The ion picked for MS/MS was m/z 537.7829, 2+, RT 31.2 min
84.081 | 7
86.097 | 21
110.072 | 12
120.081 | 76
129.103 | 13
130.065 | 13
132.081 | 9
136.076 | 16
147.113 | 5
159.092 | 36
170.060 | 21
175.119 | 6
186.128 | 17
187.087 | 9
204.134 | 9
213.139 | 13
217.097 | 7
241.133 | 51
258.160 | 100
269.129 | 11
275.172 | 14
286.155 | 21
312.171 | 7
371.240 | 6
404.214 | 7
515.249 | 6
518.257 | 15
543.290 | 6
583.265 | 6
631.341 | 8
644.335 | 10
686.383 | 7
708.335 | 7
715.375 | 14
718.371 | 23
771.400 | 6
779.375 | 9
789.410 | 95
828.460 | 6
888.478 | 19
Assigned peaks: 147.113 y1 +K | 204.134 y2 +G | 275.172 y3 +A | 404.214 y4 +E | 518.257 y5 +N | 631.341 y6 +L | 718.371 y7 +S | 789.410 y8 +A | 888.478 y9 +V | 286.155 b2 +WV | 129.103 y1-H2O | 771.400 y8-H2O | 258.160 a2 | 84.081 immonium K-NH3 | 86.097 immonium L/I | 159.092 immonium W
Possible peptides:
* WVASLNEAGK - 99%
Modified residues: none
Monoisotopic mass: 1073.5506 Da
Mass error: +0.6 ppm
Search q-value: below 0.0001
Protein match: Glycogen debranching enzyme (SMACR_01428, A0A8S8ZXT7)
Organism: Sordaria macrospora
Measured neutral mass: 1073.551 Da
Order not fixed by the main ion series: none

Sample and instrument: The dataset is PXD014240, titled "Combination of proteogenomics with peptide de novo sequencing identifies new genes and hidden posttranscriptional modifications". The specimen is from Sordaria macrospora. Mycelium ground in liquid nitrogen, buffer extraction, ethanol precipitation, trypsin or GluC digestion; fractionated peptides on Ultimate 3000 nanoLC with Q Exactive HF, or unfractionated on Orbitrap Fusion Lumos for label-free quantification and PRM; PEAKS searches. Conditions of this sample: strain: R19027 (wild type); genotype: wild type; genome: PRJNA391581; material: mycelium; time: 7 days; medium: BMM liquid medium; method: trypsin digestion, pH 8. Proteins were proteolysed with trypsin.